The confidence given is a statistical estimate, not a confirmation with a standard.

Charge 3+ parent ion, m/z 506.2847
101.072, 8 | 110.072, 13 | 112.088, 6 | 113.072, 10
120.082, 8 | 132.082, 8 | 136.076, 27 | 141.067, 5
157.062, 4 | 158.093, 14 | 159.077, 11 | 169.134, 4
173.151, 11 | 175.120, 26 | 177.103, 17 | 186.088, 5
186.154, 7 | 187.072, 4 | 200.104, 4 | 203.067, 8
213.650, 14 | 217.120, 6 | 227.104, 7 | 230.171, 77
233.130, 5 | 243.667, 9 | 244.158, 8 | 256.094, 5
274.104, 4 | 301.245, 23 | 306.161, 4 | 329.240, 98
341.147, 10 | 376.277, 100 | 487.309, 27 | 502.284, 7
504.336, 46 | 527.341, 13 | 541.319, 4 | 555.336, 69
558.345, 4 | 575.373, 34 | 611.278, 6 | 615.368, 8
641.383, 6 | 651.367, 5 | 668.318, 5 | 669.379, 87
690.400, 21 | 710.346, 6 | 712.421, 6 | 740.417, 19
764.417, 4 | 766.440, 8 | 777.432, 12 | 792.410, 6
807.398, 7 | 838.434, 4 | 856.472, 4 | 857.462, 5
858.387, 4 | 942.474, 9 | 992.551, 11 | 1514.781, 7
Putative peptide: [+229.1629]-VPENASDAQK[+229.1629]
Match confidence: 99%
Mods: a TMT 6/10/11-plex tag on the N-terminus and a TMT 6/10/11-plex tag on K10; Formula: C59[13C]8H111N15[15N]2O22; Calculated monoisotopic mass: 1515.8299 Da; Taxon: Cupriavidus necator; Observed mass: 1515.832 Da; Residues whose order the peaks leave open: P2-E3
Fragment annotation: 101.072 = imm. Q, 141.067 = int(AS-H2O), 158.093 = int(NA-CO), 159.077 = int(AS), 186.088 = int(NA), 187.072 = int(DA), 200.104 = int(AQ), 203.067 = int(SD), 227.104 = int(PE), 230.171 = tag ion, 244.158 = y2-NH3²⁺, 256.094 = int(ASD-H2O), 274.104 = int(ASD), 301.245 = a1, 329.240 = b1, 341.147 = int(PEN), 376.277 = y1, 487.309 = y2-NH3, 504.336 = y2, 527.341 = a3, 555.336 = b3, 558.345 = y3-NH3, 575.373 = y3, 641.383 = a4, 651.367 = b4-H2O, 669.379 = b4, 690.400 = y4, 712.421 = a5, 740.417 = b5, 777.432 = y5, 942.474 = b7

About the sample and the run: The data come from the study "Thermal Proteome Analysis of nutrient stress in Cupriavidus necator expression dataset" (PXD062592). The sample derives from Cupriavidus necator H16. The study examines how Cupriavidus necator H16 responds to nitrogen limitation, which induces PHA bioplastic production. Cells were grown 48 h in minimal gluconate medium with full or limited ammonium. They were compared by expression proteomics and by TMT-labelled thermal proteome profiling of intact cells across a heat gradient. Recorded for this sample: strain: H16; material: cells. The sample was digested using trypsin. Recorded on Q Exactive. These are deconvoluted peaks, so an ion of higher charge, the precursor included, can appear at its 1+ m/z.